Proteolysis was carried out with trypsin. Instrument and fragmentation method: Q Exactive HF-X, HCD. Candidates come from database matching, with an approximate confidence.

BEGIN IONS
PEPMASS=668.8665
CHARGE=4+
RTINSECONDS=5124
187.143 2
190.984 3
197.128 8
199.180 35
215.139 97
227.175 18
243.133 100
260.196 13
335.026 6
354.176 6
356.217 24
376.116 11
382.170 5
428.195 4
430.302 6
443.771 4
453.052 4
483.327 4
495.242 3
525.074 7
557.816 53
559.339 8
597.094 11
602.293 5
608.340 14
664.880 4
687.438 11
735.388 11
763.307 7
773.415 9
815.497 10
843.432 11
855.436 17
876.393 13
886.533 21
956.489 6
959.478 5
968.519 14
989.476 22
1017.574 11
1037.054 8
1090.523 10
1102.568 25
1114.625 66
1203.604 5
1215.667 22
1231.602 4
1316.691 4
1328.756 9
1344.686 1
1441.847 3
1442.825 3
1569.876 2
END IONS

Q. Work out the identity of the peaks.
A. y2 = 260.20, y4 = 430.30, y5 = 559.34, y6 = 687.44, y7 = 815.50, y8 = 886.53, y8++ = 443.77, y9 = 1017.57, y10 = 1114.63, y10++ = 557.82, y11 = 1215.67, y11++ = 608.34, y12 = 1328.76, y12++ = 664.88, y13 = 1441.85, y18++ = 1037.05, y19++ = 1102.57, y19+++ = 735.39, b2 = 243.13, b3 = 356.22, b10 = 1231.60, b11 = 1344.69, a2 = 215.14, a10 = 1203.60, a11 = 1316.69, LI-CO internal = 199.18, LI internal = 227.18, MDE internal = 376.12, PMAQ internal = 428.20, KQIL internal = 483.33

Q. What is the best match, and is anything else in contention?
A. LELIMDEMKQILTPMAQKEAVIK
Posterior probability: 99%
Other candidates: none

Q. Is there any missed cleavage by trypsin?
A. 2 missed: after K9 and K18.

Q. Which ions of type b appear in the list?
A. b2, b3, b10 and b11.

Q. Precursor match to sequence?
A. That is an error of +0.2 ppm, since the calculated m/z is 668.8663.